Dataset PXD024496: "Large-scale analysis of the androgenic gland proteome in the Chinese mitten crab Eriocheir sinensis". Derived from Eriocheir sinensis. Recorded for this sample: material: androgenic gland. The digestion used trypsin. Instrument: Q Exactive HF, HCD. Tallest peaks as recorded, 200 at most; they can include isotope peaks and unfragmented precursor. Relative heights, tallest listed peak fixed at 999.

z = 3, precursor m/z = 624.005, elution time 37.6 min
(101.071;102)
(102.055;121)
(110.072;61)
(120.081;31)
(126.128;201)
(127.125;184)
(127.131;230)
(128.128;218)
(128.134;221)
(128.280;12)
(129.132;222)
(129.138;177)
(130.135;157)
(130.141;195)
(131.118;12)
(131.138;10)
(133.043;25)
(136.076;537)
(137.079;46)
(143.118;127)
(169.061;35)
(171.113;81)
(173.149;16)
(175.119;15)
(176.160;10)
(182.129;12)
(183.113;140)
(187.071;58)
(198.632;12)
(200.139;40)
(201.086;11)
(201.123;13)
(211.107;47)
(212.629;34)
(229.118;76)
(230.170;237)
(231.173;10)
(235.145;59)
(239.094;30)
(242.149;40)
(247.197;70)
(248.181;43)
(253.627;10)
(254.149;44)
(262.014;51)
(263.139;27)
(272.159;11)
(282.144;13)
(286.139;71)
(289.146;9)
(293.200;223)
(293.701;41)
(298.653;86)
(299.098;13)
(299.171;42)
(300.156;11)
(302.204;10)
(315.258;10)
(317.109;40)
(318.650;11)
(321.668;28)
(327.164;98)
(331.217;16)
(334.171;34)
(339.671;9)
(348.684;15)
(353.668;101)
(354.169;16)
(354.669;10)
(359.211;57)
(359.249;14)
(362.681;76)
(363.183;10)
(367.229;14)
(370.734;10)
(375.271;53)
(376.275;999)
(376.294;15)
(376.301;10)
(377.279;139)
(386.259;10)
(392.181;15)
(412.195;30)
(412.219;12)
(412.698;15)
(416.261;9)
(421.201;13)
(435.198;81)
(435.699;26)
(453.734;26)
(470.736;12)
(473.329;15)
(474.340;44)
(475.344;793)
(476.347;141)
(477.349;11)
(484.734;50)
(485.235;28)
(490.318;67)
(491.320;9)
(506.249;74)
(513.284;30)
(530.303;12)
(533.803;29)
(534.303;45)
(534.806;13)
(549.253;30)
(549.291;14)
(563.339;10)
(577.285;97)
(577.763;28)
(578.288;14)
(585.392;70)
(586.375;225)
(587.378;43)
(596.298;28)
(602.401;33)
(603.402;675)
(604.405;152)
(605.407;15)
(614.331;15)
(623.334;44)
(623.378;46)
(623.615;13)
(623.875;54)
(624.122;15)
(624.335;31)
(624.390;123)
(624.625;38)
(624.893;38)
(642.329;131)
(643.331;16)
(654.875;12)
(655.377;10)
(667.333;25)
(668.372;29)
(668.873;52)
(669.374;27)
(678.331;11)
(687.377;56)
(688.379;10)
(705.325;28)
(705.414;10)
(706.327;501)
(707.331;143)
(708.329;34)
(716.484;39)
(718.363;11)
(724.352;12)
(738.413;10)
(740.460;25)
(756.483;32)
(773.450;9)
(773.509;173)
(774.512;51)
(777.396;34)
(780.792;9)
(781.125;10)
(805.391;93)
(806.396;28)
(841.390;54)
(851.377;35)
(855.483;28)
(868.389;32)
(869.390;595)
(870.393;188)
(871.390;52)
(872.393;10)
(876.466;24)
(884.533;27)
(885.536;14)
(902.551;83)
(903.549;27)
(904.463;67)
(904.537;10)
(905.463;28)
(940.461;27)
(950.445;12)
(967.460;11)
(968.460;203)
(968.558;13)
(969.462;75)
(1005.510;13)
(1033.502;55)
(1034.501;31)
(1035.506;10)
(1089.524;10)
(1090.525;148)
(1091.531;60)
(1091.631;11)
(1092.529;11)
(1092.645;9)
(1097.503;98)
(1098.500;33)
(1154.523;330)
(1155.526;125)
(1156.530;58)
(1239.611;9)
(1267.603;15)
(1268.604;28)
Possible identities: {"[+229.1629]-EM[+15.9949]AEYVEGIQVK[+229.1629]": "99%"}
Chemical formula: C77[13C]8H138N16[15N]2O26S | Monoisotopic mass: 1868.9959 Da | Explained intensity: 77% | Bonds covered: 11 of 11 | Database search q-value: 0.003 | Protein match: superoxide dismutase (MnSOD, I6LKW8) | Residues: 43-54 | Neutral mass: 1868.993 Da | Residues whose order the peaks leave open: none
Annotated peaks:
101.071: imm. Q
102.055: imm. E
126.128: reporter ion
127.125: reporter ion
127.131: reporter ion
128.128: reporter ion
128.134: reporter ion
129.132: reporter ion
129.138: reporter ion
130.135: reporter ion
130.141: reporter ion
131.138: reporter ion
136.076: imm. Y
137.079: imm. Y iso1
143.118: internal GI-CO
169.061: internal EG-H2O
171.113: internal GI
187.071: internal EG
201.086: internal AE
201.123: internal VE-CO
211.107: internal VE-H2O
229.118: internal VE
230.170: intact tag
231.173: intact tag iso1
235.145: internal YV-CO
242.149: internal IQ
263.139: internal YV
282.144: internal EGI-H2O
286.139: internal VEG
299.171: internal GIQ
300.156: internal EGI
302.204: y3^2+
331.217: a1
359.211: b1
359.249: y1-NH3
376.275: y1
377.279: y1 iso1
392.181: internal EYV
475.344: y2
476.347: y2 iso1
477.349: y2 iso2
506.249: b2
513.284: b3-CH4SO
549.291: a3
577.285: b3
578.288: b3 iso1
585.392: y3-H2O
586.375: y3-NH3
587.378: y3-NH3 iso1
603.402: y3
604.405: y3 iso1
605.407: y3 iso2
642.329: b4-CH4SO
643.331: b4-CH4SO iso1
678.331: a4
706.327: b4
707.331: b4 iso1
708.329: b4 iso2
716.484: y4
756.483: y5-NH3
773.509: y5
774.512: y5 iso1
805.391: b5-CH4SO
806.396: b5-CH4SO iso1
841.390: a5
851.377: b5-H2O
869.390: b5
870.393: b5 iso1
871.390: b5 iso2
872.393: b5 iso3
884.533: y6-H2O
885.536: y6-H2O iso1
902.551: y6
903.549: y6 iso1
904.463: b6-CH4SO
905.463: b6-CH4SO iso1
940.461: a6
950.445: b6-H2O
968.460: b6
969.462: b6 iso1
1033.502: b7-CH4SO
1034.501: b7-CH4SO iso1
1035.506: b7-CH4SO iso2
1090.525: b8-CH4SO
1091.531: b8-CH4SO iso1
1092.529: b8-CH4SO iso2
1097.503: b7
1098.500: b7 iso1
1154.523: b8
1155.526: b8 iso1
1156.530: b8 iso2
1239.611: a9
1267.603: b9